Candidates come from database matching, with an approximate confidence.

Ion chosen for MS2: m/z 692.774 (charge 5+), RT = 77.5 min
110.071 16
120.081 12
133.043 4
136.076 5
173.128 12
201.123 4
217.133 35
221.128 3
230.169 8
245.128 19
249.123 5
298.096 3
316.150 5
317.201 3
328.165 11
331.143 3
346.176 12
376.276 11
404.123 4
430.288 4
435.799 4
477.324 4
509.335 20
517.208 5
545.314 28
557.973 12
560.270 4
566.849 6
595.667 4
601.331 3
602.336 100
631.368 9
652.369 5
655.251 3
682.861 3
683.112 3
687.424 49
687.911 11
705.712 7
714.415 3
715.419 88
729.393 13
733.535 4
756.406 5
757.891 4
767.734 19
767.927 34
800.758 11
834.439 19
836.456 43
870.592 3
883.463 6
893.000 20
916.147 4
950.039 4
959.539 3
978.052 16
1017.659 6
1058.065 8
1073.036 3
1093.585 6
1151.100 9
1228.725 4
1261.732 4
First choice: (+229.16)-SLDGIPFTVDAC(+57.02)GLIHC(+57.02)IEDFHK(+229.16)K(+229.16) [99%]
PTMs: a TMT 6/10/11-plex tag on the N-terminus, carbamidomethylation on C12, carbamidomethylation on C17, a TMT 6/10/11-plex tag on K23 and a TMT 6/10/11-plex tag on K24; Molecular formula: C147[13C]12H250N35[15N]3O43S2; Calculated mass: 3458.8299 Da; Matched intensity: 93%; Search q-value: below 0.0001; Protein match: Lipoma-preferred partner homolog (Lpp, Q8BFW7); Precursor neutral mass: 3458.834 Da
Explained peaks: y1 376.276; y2 733.535; y3 870.592; y3 2+ 435.799; y4 1017.659; y4 2+ 509.335; y5 2+ 566.849; y6 1261.732; y6 2+ 631.368; y7 2+ 687.911; y8 2+ 767.927; y9 2+ 836.456; y9 3+ 557.973; y10 2+ 893.000; y10 3+ 595.667; y12 2+ 978.052; y12 3+ 652.369; y13 2+ 1058.065; y13 3+ 705.712; y14 2+ 1093.585; y14 3+ 729.393; y15 2+ 1151.100; y15 3+ 767.734; y16 3+ 800.758; y17 3+ 834.439; y18 3+ 883.463; b1 317.201; b2 430.288; b3 545.314; b4 602.336; b5 715.419; b7 959.539; a5 687.424; TV-CO internal 173.128; TV internal 201.123; PF-CO internal 217.133; FT-CO internal 221.128; PF internal 245.128; FT internal 249.123; HC(+57.02) internal 298.096; TVD internal 316.150; PFT-H2O internal 328.165; C(+57.02)GL internal 331.143; PFT internal 346.176; DAC(+57.02)G internal 404.123; PFTVD internal 560.270; imm. H 110.071; imm. F 120.081; imm. C(cam) 133.043; whole tag 230.169

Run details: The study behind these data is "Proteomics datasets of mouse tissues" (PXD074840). Origin (species): Mus musculus. The sample: strain: C57BL/6N; sex: male and female mixed in TMT set. Proteins were subjected to digestion with trypsin. Acquisition: HCD on Orbitrap Exploris 240.